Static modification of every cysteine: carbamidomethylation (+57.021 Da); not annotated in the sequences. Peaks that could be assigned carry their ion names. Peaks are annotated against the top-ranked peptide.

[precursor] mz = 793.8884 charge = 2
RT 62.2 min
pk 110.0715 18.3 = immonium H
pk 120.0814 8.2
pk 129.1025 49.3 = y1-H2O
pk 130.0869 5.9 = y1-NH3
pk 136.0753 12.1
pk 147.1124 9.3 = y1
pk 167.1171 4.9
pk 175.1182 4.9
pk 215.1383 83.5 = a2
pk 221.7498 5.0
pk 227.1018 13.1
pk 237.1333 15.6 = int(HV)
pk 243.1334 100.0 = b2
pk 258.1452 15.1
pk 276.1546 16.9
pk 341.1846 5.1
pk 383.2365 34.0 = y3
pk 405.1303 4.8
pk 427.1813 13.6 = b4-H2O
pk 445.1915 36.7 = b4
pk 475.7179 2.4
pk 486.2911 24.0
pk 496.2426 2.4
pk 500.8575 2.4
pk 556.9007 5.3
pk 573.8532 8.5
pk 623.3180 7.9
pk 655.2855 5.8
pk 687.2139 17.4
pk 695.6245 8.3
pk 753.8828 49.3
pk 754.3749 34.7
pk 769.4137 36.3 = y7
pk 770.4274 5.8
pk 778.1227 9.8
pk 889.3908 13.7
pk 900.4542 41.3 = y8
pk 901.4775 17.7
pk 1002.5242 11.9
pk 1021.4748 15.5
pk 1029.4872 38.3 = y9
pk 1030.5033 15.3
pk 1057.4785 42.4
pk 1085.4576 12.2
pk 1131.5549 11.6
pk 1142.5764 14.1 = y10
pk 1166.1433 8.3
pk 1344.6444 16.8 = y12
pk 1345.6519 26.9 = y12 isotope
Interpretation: IESDLEMGDTIHVK
Posterior probability: 0.99
Other contenders: none in contention
Calculated mass: 1585.7658 Da
Share of listed intensity explained: 56%
Bonds covered: 7 of 13
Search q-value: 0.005
Taxon: Arabidopsis thaliana
Neutral mass: 1585.762 Da

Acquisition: Source species: Arabidopsis thaliana. Sample details: strain: Col-0; material: roots; treatment: naphthyl acetic acid; dose: 5 µM; time: 3 days after treatment (17 days growth); medium: 0.3x Murashige and Skoog, 1% sucrose, liquid; extract: anti-GFP co-immunoprecipitation of crosslinked microsomes. Protein cleavage by trypsin. The instrument used was Q Exactive.